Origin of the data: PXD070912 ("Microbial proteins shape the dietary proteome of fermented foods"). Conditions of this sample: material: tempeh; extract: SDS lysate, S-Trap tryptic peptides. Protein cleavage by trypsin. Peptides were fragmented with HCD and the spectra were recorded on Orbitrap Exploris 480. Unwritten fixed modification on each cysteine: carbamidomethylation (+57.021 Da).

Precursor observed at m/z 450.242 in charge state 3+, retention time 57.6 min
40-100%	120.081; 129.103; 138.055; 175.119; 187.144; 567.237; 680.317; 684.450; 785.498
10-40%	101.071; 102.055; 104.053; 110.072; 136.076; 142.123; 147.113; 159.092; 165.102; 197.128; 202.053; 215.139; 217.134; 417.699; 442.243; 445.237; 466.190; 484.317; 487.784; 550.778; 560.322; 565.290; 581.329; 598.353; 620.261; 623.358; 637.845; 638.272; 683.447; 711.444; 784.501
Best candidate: KELINLATMCR - 0.99
PTMs: only the fixed ones; Monoisotopic mass: 1347.7003 Da; Bonds covered: 6 of 10; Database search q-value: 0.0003; Neutral mass: 1347.704 Da; Cleavage: one end was not made by the enzyme; Order not fixed by the main ion series: K1-I4, M9-C10
Fragment matches: 102.055 = immonium E | 104.053 = immonium M | 175.119 = y1 | 466.190 = y3 | 484.317 = b4 | 567.237 = y4 | 581.329 = b5-NH3 | 598.353 = b5 | 620.261 = y5-H2O | 638.272 = y5 | 683.447 = a6 | 711.444 = b6